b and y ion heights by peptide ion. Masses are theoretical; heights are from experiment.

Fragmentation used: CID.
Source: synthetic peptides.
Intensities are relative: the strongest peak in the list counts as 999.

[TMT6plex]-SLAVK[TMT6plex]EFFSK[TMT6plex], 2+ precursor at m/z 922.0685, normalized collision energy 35
Mz 317.202 Int 210 [b1]
Mz 376.276 Int 370 [y1]
Mz 430.286 Int 430 [b2]
Mz 463.308 Int 440 [y2]
Mz 479.328 Int 80 [b5^2+]
Mz 501.323 Int 669 [b3]
Mz 543.850 Int 230 [b6^2+]
Mz 600.392 Int 380 [b4]
Mz 610.376 Int 509 [y3]
Mz 617.384 Int 230 [b7^2+]
Mz 622.376 Int 210 [y6^2+]
Mz 671.910 Int 260 [y7^2+]
Mz 690.918 Int 200 [b8^2+]
Mz 707.429 Int 360 [y8^2+]
Mz 734.434 Int 100 [b9^2+]
Mz 757.445 Int 999 [y4]
Mz 763.971 Int 350 [y9^2+]
Mz 886.487 Int 839 [y5]
Mz 957.650 Int 539 [b5]
Mz 1086.692 Int 819 [b6]
Mz 1233.761 Int 390 [b7]
Mz 1243.745 Int 809 [y6]
Mz 1342.813 Int 390 [y7]
Mz 1380.829 Int 370 [b8]
Mz 1413.851 Int 360 [y8]
Mz 1467.861 Int 250 [b9]
Mz 1526.935 Int 100 [y9]

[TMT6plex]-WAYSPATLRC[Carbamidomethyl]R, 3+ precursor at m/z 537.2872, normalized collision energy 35
Mz 175.119 Int 143 [y1]
Mz 246.129 Int 24 [y3^2+]
Mz 302.671 Int 95 [y4^2+]
Mz 335.150 Int 178 [y2]
Mz 353.195 Int 95 [y5^2+]
Mz 388.713 Int 131 [y6^2+]
Mz 416.250 Int 345 [b1]
Mz 437.240 Int 309 [y7^2+]
Mz 480.756 Int 214 [y8^2+]
Mz 487.287 Int 547 [b2]
Mz 491.251 Int 119 [y3]
Mz 562.287 Int 250 [y9^2+]
Mz 597.806 Int 773 [y10^2+]
Mz 604.335 Int 48 [y4]
Mz 638.356 Int 321 [b9^2+]
Mz 650.350 Int 547 [b3]
Mz 705.382 Int 95 [y5]
Mz 718.371 Int 642 [b10^2+]
Mz 737.382 Int 999 [b4]
Mz 776.420 Int 95 [y6]
Mz 873.472 Int 48 [y7]
Mz 905.472 Int 119 [b6]
Mz 1006.520 Int 48 [b7]

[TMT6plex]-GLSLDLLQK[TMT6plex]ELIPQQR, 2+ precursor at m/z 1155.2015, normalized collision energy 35
Mz 400.276 Int 30 [b2]
Mz 487.308 Int 50 [b3]
Mz 528.289 Int 689 [y4]
Mz 600.392 Int 40 [b4]
Mz 620.882 Int 10 [y8^2+]
Mz 641.373 Int 110 [y5]
Mz 684.912 Int 20 [y9^2+]
Mz 713.955 Int 10 [b9^2+]
Mz 715.419 Int 420 [b5]
Mz 741.454 Int 20 [y10^2+]
Mz 754.457 Int 160 [y6]
Mz 778.477 Int 50 [b10^2+]
Mz 797.996 Int 350 [y11^2+]
Mz 828.503 Int 90 [b6]
Mz 835.019 Int 90 [b11^2+]
Mz 855.509 Int 30 [y12^2+]
Mz 883.500 Int 120 [y7]
Mz 891.561 Int 120 [b12^2+]
Mz 912.051 Int 20 [y13^2+]
Mz 940.087 Int 10 [b13^2+]
Mz 941.587 Int 120 [b7]
Mz 955.567 Int 60 [y14^2+]
Mz 1004.116 Int 10 [b14^2+]
Mz 1012.109 Int 40 [y15^2+]
Mz 1068.146 Int 120 [b15^2+]
Mz 1069.646 Int 110 [b8]
Mz 1240.757 Int 130 [y8]
Mz 1368.816 Int 110 [y9]
Mz 1426.903 Int 100 [b9]
Mz 1481.900 Int 110 [y10]
Mz 1555.946 Int 210 [b10]
Mz 1594.984 Int 470 [y11]
Mz 1669.030 Int 330 [b11]
Mz 1710.011 Int 90 [y12]
Mz 1782.114 Int 999 [b12]
Mz 1823.095 Int 40 [y13]
Mz 1910.127 Int 60 [y14]

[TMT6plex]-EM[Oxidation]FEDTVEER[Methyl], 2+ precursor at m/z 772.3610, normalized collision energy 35
Mz 318.177 Int 549 [y2]
Mz 359.213 Int 140 [b1]
Mz 447.220 Int 20 [y3]
Mz 506.248 Int 40 [b2]
Mz 546.288 Int 30 [y4]
Mz 647.336 Int 999 [y5]
Mz 653.317 Int 60 [b3]
Mz 762.363 Int 90 [y6]
Mz 782.359 Int 70 [b4]
Mz 891.405 Int 80 [y7]
Mz 897.386 Int 569 [b5]
Mz 998.434 Int 60 [b6]
Mz 1038.474 Int 110 [y8]
Mz 1097.502 Int 120 [b7]
Mz 1185.509 Int 100 [y9]
Mz 1226.545 Int 519 [b8]
Mz 1355.587 Int 220 [b9]

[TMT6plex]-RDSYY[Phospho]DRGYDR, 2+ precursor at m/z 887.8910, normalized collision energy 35
Mz 386.271 Int 150 [b1]
Mz 501.298 Int 889 [b2]
Mz 510.231 Int 70 [y4]
Mz 588.330 Int 40 [b3]
Mz 594.229 Int 50 [y8^2+]
Mz 633.279 Int 10 [b7^2+]
Mz 637.746 Int 20 [y9^2+]
Mz 666.332 Int 250 [y5]
Mz 695.259 Int 20 [y10^2+]
Mz 743.322 Int 110 [b9^2+]
Mz 781.359 Int 130 [y6]
Mz 800.835 Int 390 [b10^2+]
Mz 994.423 Int 30 [b5]
Mz 1109.450 Int 569 [b6]
Mz 1187.452 Int 20 [y8]
Mz 1265.551 Int 110 [b7]
Mz 1274.484 Int 799 [y9]
Mz 1389.511 Int 40 [y10]
Mz 1485.636 Int 90 [b9]
Mz 1600.663 Int 999 [b10]

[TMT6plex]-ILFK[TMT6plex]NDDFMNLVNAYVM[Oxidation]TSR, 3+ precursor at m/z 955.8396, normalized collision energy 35
Mz 343.254 Int 87 [b1]
Mz 456.338 Int 43 [b2]
Mz 595.371 Int 565 [b6^2+]
Mz 652.884 Int 999 [b7^2+]
Mz 707.844 Int 43 [y12^2+]
Mz 726.419 Int 130 [b8^2+]
Mz 772.366 Int 43 [y6]
Mz 791.939 Int 217 [b9^2+]
Mz 843.403 Int 43 [y7]
Mz 848.960 Int 782 [b10^2+]
Mz 896.406 Int 43 [y15^2+]
Mz 905.502 Int 565 [b11^2+]
Mz 1012.058 Int 174 [b13^2+]
Mz 1047.577 Int 217 [b14^2+]
Mz 1056.514 Int 130 [y9]
Mz 1169.598 Int 43 [y10]
Mz 1178.642 Int 87 [b16^2+]
Mz 1205.590 Int 43 [y18^2+]
Mz 1262.132 Int 87 [y19^2+]
Mz 1283.641 Int 43 [y11]
Mz 1561.750 Int 87 [y13]

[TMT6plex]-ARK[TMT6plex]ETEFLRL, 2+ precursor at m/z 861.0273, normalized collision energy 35
Mz 288.203 Int 10 [y2]
Mz 401.287 Int 10 [y3]
Mz 457.308 Int 30 [b2]
Mz 522.832 Int 10 [b5^2+]
Mz 548.355 Int 210 [y4]
Mz 587.353 Int 60 [b6^2+]
Mz 632.877 Int 10 [y8^2+]
Mz 660.887 Int 60 [b7^2+]
Mz 677.398 Int 20 [y5]
Mz 710.927 Int 30 [y9^2+]
Mz 717.429 Int 100 [b8^2+]
Mz 778.446 Int 260 [y6]
Mz 795.480 Int 999 [b9^2+]
Mz 814.566 Int 30 [b3]
Mz 907.488 Int 30 [y7]
Mz 943.609 Int 180 [b4]
Mz 1044.657 Int 20 [b5]
Mz 1173.699 Int 210 [b6]
Mz 1264.746 Int 50 [y8]
Mz 1320.768 Int 20 [b7]
Mz 1433.852 Int 60 [b8]

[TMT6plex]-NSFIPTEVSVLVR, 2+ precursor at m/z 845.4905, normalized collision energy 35
Mz 344.213 Int 70 [b1]
Mz 387.271 Int 10 [y3]
Mz 431.245 Int 130 [b2]
Mz 500.295 Int 20 [y9^2+]
Mz 573.372 Int 30 [y5]
Mz 578.314 Int 470 [b3]
Mz 672.440 Int 160 [y6]
Mz 673.888 Int 50 [y12^2+]
Mz 691.398 Int 649 [b4]
Mz 788.450 Int 10 [b5]
Mz 801.483 Int 20 [y7]
Mz 889.498 Int 30 [b6]
Mz 902.531 Int 30 [y8]
Mz 999.583 Int 999 [y9]
Mz 1018.541 Int 100 [b7]
Mz 1112.667 Int 180 [y10]
Mz 1117.609 Int 30 [b8]
Mz 1204.641 Int 30 [b9]
Mz 1259.736 Int 100 [y11]
Mz 1303.710 Int 20 [b10]
Mz 1346.768 Int 110 [y12]
Mz 1416.794 Int 30 [b11]
Mz 1515.862 Int 40 [b12]

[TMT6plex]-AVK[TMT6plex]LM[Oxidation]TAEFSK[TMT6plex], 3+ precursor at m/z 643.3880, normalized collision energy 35
Mz 188.642 Int 12 [y1^2+]
Mz 301.207 Int 277 [b1]
Mz 305.692 Int 24 [y3^2+]
Mz 376.276 Int 313 [y1]
Mz 379.270 Int 433 [b3^2+]
Mz 400.276 Int 156 [b2]
Mz 435.812 Int 842 [b4^2+]
Mz 456.255 Int 24 [y6^2+]
Mz 463.308 Int 782 [y2]
Mz 509.330 Int 686 [b5^2+]
Mz 529.773 Int 24 [y7^2+]
Mz 559.854 Int 277 [b6^2+]
Mz 586.315 Int 72 [y8^2+]
Mz 595.373 Int 686 [b7^2+]
Mz 610.376 Int 999 [y3]
Mz 659.894 Int 963 [b8^2+]
Mz 733.428 Int 566 [b9^2+]
Mz 739.419 Int 782 [y4]
Mz 757.534 Int 72 [b3]
Mz 764.944 Int 265 [y9^2+]
Mz 776.944 Int 156 [b10^2+]
Mz 810.456 Int 638 [y5]
Mz 814.478 Int 361 [y10^2+]
Mz 870.618 Int 72 [b4]
Mz 911.504 Int 541 [y6]
Mz 1017.653 Int 24 [b5]
Mz 1058.539 Int 72 [y7]
Mz 1171.623 Int 36 [y8]
Mz 1552.881 Int 36 [b10]

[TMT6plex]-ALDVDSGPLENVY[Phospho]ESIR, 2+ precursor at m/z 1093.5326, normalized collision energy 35
Mz 375.235 Int 70 [y3]
Mz 414.291 Int 40 [b2]
Mz 504.278 Int 110 [y4]
Mz 529.318 Int 470 [b3]
Mz 545.234 Int 10 [y8^2+]
Mz 601.776 Int 60 [y9^2+]
Mz 628.387 Int 170 [b4]
Mz 650.303 Int 20 [y10^2+]
Mz 678.813 Int 20 [y11^2+]
Mz 722.329 Int 30 [y12^2+]
Mz 743.414 Int 999 [b5]
Mz 747.307 Int 90 [y5]
Mz 829.377 Int 50 [y14^2+]
Mz 830.446 Int 180 [b6]
Mz 846.376 Int 110 [y6]
Mz 886.891 Int 170 [y15^2+]
Mz 887.467 Int 250 [b7]
Mz 943.433 Int 70 [y16^2+]
Mz 960.419 Int 220 [y7]
Mz 984.520 Int 90 [b8]
Mz 1097.604 Int 20 [b9]
Mz 1202.545 Int 60 [y9]
Mz 1226.647 Int 180 [b10]
Mz 1299.598 Int 240 [y10]
Mz 1340.690 Int 100 [b11]
Mz 1356.620 Int 180 [y11]
Mz 1439.758 Int 90 [b12]
Mz 1443.652 Int 819 [y12]
Mz 1558.678 Int 120 [y13]
Mz 1657.747 Int 260 [y14]
Mz 1682.788 Int 30 [b13]
Mz 1772.774 Int 60 [y15]
Mz 1811.830 Int 150 [b14]
Mz 1885.858 Int 60 [y16]

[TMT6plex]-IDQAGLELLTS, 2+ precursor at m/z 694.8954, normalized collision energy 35
Mz 433.266 Int 91 [y4]
Mz 562.308 Int 182 [y5]
Mz 657.377 Int 182 [b4]
Mz 714.398 Int 91 [b5]
Mz 827.482 Int 454 [b6]
Mz 956.525 Int 999 [b7]
Mz 1069.609 Int 727 [b8]
Mz 1182.693 Int 545 [b9]

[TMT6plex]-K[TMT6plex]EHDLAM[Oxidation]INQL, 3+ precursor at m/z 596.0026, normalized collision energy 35
Mz 260.160 Int 38 [y2]
Mz 374.203 Int 38 [y3]
Mz 484.782 Int 115 [b4^2+]
Mz 541.324 Int 77 [b5^2+]
Mz 576.843 Int 115 [b6^2+]
Mz 650.360 Int 538 [b7^2+]
Mz 706.902 Int 884 [b8^2+]
Mz 763.924 Int 999 [b9^2+]
Mz 827.953 Int 269 [b10^2+]